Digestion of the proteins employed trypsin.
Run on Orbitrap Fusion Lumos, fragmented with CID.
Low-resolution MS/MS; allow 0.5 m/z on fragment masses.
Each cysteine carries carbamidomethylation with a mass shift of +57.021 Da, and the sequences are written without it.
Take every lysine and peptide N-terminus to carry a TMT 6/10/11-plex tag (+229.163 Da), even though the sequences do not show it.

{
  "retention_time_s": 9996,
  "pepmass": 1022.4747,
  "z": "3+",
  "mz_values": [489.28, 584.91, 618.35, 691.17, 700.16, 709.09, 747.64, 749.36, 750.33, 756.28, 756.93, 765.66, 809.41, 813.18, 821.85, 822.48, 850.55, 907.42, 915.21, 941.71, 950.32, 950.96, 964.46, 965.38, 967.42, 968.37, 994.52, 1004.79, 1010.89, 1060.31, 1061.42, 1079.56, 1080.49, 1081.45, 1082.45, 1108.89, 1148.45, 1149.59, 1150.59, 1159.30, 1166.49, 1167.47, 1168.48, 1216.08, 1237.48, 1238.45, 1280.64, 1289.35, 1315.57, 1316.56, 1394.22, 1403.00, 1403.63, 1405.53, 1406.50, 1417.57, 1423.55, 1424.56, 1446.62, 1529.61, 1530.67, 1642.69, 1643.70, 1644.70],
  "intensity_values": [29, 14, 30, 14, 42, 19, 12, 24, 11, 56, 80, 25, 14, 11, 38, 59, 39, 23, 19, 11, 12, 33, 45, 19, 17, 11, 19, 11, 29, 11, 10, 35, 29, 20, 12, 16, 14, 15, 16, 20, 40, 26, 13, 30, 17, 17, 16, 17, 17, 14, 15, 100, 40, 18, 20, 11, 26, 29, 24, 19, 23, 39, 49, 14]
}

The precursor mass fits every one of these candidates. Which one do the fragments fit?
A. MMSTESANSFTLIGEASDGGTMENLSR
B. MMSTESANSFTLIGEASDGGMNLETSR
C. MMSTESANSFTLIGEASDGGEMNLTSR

It is A, MMSTESANSFTLIGEASDGGTMENLSR.

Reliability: very strong
Identified fragments: 489.28 y4, 618.35 y5, 749.36 y6, 750.33 y6 isotope, 809.41 b5, 821.85 b13++, 850.55 b14++ or y7, 907.42 y8, 915.21 b15++, 964.46 y9, 965.38 y9 isotope, 967.42 b7, 968.37 b7 isotope, 1079.56 y10, 1080.49 y10 isotope, 1159.30 b21++, 1166.49 y11, 1167.47 y11 isotope, 1237.48 y12, 1289.35 b23++, 1315.57 b10, 1316.56 b10 isotope, 1403.00 b25++, 1423.55 y14, 1424.56 y14 isotope, 1446.62 b26++, 1529.61 b12, 1642.69 b13, 1643.70 b13 isotope